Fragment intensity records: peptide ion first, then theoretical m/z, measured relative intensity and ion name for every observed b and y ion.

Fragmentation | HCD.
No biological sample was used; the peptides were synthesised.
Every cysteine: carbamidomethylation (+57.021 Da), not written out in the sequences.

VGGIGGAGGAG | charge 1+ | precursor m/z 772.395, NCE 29
147.076, 35 y2+ / 157.097, 13 b2+ / 204.098, 65 y3+ / 214.119, 127 b3+ / 261.119, 163 y4+ / 327.203, 101 b4+ / 332.156, 161 y5+ / 384.224, 75 b5+ / 389.178, 383 y6+ / 441.246, 144 b6+ /
446.199, 1000 y7+ / 512.283, 427 b7+ / 559.283, 161 y8+ / 569.304, 155 b8+ / 616.305, 289 y9+ / 626.326, 170 b9+ / 673.326, 174 y10+ / 697.363, 404 b10+

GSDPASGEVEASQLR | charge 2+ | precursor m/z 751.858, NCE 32
145.061, 19 b2+ / 175.119, 86 y1+ / 260.088, 57 b3+ / 288.203, 48 y2+ / 357.140, 110 b4+ / 416.262, 49 y3+ / 428.178, 155 b5+ / 503.294, 177 y4+ / 515.210, 143 b6+ / 572.231, 49 b7+ /
573.791, 7 y11++ / 574.331, 285 y5+ / 622.318, 1000 y12++ / 679.831, 46 y13++ / 701.274, 80 b8+ / 703.373, 456 y6+ / 800.342, 47 b9+ / 802.442, 465 y7+ / 929.385, 16 b10+ / 931.484, 202 y8+ /
988.506, 742 y9+ / 1000.422, 13 b11+ / 1075.538, 868 y10+ / 1146.575, 294 y11+ / 1243.628, 183 y12+ / 1358.655, 9 y13+

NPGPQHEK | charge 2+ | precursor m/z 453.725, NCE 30
147.113, 98 y1+ / 212.103, 154 b2+ / 269.124, 18 b3+ / 276.155, 43 y2+ / 319.666, 47 y5++ / 348.177, 190 y6++ / 396.704, 1000 y7++ / 413.214, 99 y3+ / 541.273, 28 y4+ / 631.295, 6 b6+ /
638.326, 237 y5+ / 695.347, 297 y6+ / 760.337, 17 b7+ / 792.400, 101 y7+

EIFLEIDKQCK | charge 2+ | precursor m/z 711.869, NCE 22
147.113, 114 y1+ / 243.134, 320 b2+ / 307.143, 164 y2+ / 390.202, 394 b3+ / 435.202, 126 y3+ / 503.286, 161 b4+ / 517.271, 103 y8++ / 563.297, 460 y4+ / 590.805, 1000 y9++ / 632.329, 243 b5+ /
647.347, 143 y10++ / 678.324, 272 y5+ / 745.413, 117 b6+ / 791.408, 422 y6+ / 860.440, 194 b7+ / 920.451, 489 y7+ / 988.535, 36 b8+ / 1033.535, 234 y8+ / 1180.603, 228 y9+

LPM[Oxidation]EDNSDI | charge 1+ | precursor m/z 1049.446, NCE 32
211.144, 665 b2+ / 358.180, 280 b3+ / 487.222, 593 b4+ / 602.249, 524 b5+ / 692.273, 135 y6+ / 716.292, 484 b6+ / 918.351, 700 b8+ / 936.362, 1000 y8+

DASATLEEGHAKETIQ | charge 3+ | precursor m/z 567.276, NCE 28
147.076, 564 y1+ / 187.071, 611 b2+ / 260.160, 113 y2+ / 274.103, 175 b3+ / 345.140, 26 b4+ / 361.208, 21 y3+ / 413.725, 21 y7++ / 442.235, 45 y8++ / 446.188, 22 b5+ / 490.251, 23 y4+ /
506.757, 59 y9++ / 559.272, 14 b6+ / 571.278, 165 y10++ / 605.789, 37 b12++ / 618.346, 63 y5+ / 627.820, 350 y11++ / 678.344, 707 y12++ / 688.315, 11 b7+ / 689.383, 81 y6+ / 713.862, 454 y13++ /
757.378, 1000 y14++ / 792.897, 20 y15++ / 826.442, 36 y7+ / 883.463, 63 y8+ / 1012.506, 57 y9+ / 1141.548, 39 y10+ / 1254.632, 25 y11+

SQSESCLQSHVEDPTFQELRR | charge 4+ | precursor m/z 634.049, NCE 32
175.119, 105 y1+ / 216.098, 455 b2+ / 303.130, 76 b3+ / 509.595, 50 y12+++ / 523.791, 1000 y8++ / 581.292, 104 y14+++ / 581.304, 104 y9++ / 618.987, 84 y15+++ / 645.826, 110 y10++ / 672.330, 82 y16+++ /
695.360, 223 y11++ / 701.341, 326 y17+++ / 744.355, 129 y18+++ / 763.889, 154 y12++ / 773.366, 592 y19+++ / 807.405, 318 y13++ / 871.434, 263 y14++ / 927.977, 176 y15++ / 1007.992, 86 y16++ / 1046.574, 105 y8+ /
1051.508, 146 y17++

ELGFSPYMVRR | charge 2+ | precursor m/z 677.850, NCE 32
175.119, 1000 y1+ / 243.134, 252 b2+ / 300.155, 125 b3+ / 411.226, 310 y6++ / 454.742, 146 y7++ / 556.787, 333 y9++ / 613.329, 697 y10++ / 821.445, 195 y6+ / 908.477, 168 y7+ / 1112.567, 134 y9+

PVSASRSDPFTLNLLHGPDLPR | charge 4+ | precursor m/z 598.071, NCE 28
175.119, 4 y1+ / 197.128, 108 b2+ / 272.172, 7 y2+ / 284.160, 11 b3+ / 355.198, 3 b4+ / 385.256, 42 y3+ / 396.212, 73 y7++ / 400.698, 137 b8++ / 449.225, 3 b9++ / 452.754, 11 y8++ /
522.759, 9 b10++ / 530.631, 9 y14+++ / 566.317, 12 y10++ / 573.283, 15 b11++ / 579.309, 37 b16+++ / 597.336, 30 y5+ / 598.316, 1000 b17+++ / 598.331, 1000 b6+ / 622.859, 15 y11++ / 629.825, 11 b12++ /
654.357, 82 y6+ / 669.009, 12 b19+++ / 673.383, 25 y12++ / 679.029, 11 y18+++ / 686.846, 50 b13++ / 702.708, 23 y19+++ / 731.719, 454 y20+++ / 743.388, 24 b14++ / 746.917, 7 y13++ / 764.741, 105 y21+++ /
791.416, 62 y7+ / 795.444, 112 y14++ / 799.930, 7 b15++ / 800.390, 12 b8+ / 904.500, 12 y8+ / 1044.511, 3 b10+

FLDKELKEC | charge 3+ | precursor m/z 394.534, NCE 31
179.048, 854 y1+ / 403.707, 759 y6++ / 436.186, 1000 y3+ / 461.221, 810 y7++ / 549.270, 843 y4+ / 678.313, 788 y5+